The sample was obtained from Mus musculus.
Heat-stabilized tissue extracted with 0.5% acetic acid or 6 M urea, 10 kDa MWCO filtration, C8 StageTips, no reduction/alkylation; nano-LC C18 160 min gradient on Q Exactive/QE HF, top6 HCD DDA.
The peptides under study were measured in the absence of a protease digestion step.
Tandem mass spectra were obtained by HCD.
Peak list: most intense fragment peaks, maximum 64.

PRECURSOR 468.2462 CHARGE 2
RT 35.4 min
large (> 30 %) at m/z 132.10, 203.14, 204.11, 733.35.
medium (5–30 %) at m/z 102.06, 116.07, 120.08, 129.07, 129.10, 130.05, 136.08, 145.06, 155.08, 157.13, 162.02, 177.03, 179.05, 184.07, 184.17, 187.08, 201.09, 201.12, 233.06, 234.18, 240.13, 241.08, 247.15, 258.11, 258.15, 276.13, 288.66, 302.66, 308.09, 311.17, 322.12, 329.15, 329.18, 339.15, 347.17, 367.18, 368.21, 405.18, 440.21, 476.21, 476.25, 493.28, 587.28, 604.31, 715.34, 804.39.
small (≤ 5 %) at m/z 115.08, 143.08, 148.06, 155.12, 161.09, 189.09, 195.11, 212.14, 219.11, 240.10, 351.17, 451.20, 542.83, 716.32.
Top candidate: KEAFQEAL - firm, 99%
Modified residues: none; Elemental formula: C42H66N10O14; Monoisotopic mass: 934.4760 Da; Bonds covered: 6 of 7; Order taken from the database: K1-E2
Ion assignments: 132.10 y1+, 203.14 y2+, 258.15 b2+, 329.18 b3+, 476.25 b4+, 604.31 b5+, 302.66 b5++, 733.35 b6+, 367.18 b6++, 804.39 b7+, 240.13 b2-H2O+, 311.17 b3-H2O+, 587.28 b5-NH3+, 715.34 b6-H2O+, 716.32 b6-NH3+, 201.09 EA internal, 219.11 AF internal, 240.10 QE-H2O internal, 258.11 QE internal, 276.13 FQ internal, 329.15 QEA internal, 347.17 AFQ internal, 405.18 FQE internal, 476.21 EAFQ internal, 102.06 immonium E, 120.08 immonium F